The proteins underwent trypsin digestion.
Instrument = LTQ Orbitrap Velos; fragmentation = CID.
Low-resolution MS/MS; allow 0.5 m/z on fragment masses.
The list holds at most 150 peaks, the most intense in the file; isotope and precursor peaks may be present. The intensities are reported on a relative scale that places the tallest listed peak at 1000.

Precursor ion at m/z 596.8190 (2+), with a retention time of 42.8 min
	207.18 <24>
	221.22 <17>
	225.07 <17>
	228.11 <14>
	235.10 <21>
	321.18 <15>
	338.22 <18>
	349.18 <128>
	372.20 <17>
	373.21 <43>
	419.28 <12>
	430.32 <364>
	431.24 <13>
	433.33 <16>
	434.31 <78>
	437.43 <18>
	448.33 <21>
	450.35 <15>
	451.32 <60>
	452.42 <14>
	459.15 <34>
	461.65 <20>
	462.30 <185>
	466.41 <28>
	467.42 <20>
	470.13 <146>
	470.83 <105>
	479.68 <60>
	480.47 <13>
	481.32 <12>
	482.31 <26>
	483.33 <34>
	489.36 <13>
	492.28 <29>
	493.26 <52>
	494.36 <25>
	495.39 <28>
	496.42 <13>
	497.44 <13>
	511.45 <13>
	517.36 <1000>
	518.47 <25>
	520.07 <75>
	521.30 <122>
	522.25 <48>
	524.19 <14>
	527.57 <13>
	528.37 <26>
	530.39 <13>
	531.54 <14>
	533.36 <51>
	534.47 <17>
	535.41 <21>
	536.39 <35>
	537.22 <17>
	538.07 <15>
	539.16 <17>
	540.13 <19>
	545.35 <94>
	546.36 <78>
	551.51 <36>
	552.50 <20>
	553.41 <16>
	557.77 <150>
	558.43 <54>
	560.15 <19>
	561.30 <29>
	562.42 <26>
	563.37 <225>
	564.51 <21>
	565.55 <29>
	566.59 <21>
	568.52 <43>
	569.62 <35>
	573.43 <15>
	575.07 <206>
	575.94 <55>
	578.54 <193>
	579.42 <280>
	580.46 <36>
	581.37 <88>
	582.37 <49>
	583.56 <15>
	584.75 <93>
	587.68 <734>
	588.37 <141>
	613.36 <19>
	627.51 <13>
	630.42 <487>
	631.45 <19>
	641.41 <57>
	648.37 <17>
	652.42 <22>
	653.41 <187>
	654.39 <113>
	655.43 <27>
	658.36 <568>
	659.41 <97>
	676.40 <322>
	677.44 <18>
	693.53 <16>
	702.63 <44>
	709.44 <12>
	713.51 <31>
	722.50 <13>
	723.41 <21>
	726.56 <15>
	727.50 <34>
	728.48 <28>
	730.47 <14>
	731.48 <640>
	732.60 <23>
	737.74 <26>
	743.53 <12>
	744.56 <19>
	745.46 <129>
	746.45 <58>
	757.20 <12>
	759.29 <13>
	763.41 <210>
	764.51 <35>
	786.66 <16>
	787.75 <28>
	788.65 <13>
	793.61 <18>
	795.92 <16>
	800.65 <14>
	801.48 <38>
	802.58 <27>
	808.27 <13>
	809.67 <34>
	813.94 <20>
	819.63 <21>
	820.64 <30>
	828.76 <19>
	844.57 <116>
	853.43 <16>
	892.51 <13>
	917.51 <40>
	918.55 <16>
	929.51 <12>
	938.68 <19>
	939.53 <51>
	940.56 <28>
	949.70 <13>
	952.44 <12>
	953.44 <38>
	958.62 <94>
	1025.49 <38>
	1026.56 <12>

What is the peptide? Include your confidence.
AYNLTISPTGR
How sure: firm, 99%
Alternative assignments: none close

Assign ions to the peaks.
[(207.18, "a2"), (235.10, "b2"), (349.18, "b3"), (430.32, "y4"), (431.24, "y4 13C"), (434.31, "a4"), (462.30, "b4"), (470.83, "y9-H2O^2"), (517.36, "y5"), (518.47, "y5 13C"), (545.35, "b5-H2O"), (563.37, "b5"), (564.51, "b5 13C"), (587.68, "precursor-H2O^2"), (630.42, "y6"), (631.45, "y6 13C"), (658.36, "b6-H2O"), (676.40, "b6"), (677.44, "b6 13C"), (713.51, "y7-H2O"), (731.48, "y7"), (732.60, "y7 13C"), (745.46, "b7-H2O"), (763.41, "b7"), (764.51, "b7 13C"), (844.57, "y8"), (958.62, "y9")]

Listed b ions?
b2, b3, b4, b5, b6 and b7.

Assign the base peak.
You are looking at y5 at m/z 517.36, which corresponds to the last 5 residues (SPTGR), charge 1+.

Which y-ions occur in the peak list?
y4, y5, y6, y7, y8 and y9.

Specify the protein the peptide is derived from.
Transcription termination factor Rho (rho, Q180Y6), residues 383 to 393.